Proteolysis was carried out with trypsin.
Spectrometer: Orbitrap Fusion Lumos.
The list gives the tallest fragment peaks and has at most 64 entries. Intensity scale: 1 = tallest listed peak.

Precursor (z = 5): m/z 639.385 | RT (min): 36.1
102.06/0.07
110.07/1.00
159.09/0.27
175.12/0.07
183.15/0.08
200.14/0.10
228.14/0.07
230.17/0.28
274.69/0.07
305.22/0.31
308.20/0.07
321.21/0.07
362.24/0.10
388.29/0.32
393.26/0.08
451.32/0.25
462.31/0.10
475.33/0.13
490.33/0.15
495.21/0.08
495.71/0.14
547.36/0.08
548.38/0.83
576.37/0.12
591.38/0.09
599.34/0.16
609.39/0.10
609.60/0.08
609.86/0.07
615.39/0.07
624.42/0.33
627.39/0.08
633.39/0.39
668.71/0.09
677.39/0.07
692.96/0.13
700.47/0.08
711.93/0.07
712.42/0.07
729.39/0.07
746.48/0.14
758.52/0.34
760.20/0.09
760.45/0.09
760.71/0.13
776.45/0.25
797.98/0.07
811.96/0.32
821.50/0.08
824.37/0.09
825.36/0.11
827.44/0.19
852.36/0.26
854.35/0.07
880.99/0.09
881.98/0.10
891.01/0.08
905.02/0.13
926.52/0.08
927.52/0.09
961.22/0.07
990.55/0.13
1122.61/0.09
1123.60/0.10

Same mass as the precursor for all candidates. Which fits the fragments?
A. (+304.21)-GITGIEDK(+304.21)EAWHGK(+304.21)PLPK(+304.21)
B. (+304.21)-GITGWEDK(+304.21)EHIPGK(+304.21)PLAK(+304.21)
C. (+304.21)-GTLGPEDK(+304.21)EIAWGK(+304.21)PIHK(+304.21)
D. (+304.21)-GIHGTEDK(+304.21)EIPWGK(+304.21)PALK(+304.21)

Pick A, (+304.21)-GITGIEDK(+304.21)EAWHGK(+304.21)PLPK(+304.21). Matches (b and y ions) = 17 for A, 4 for B, 4 for C and 2 for D.

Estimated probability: 0.99
Annotation:
- Imm-E, 102.06
- Imm-H, 110.07
- Imm-W, 159.09
- y(2)^2+, 274.69
- whole tag, 305.22
- b(1), 362.24
- y(1), 451.32
- y(7)^3+, 462.31
- int GK(+304.21), 490.33
- y(2), 548.38
- b(3), 576.37
- b(4)-H2O, 615.39
- y(6)^2+, 624.42
- int HGK(+304.21), 627.39
- b(4), 633.39
- int EDK(+304.21), 677.39
- y(7)^2+, 692.96
- b(8)^2+, 711.93
- b(5), 746.48
- y(4), 758.52
- b(9)^2+, 776.45
- b(10)^2+, 811.96
- y(9)^2+, 821.50
- b(11)^2+, 905.02
- b(7), 990.55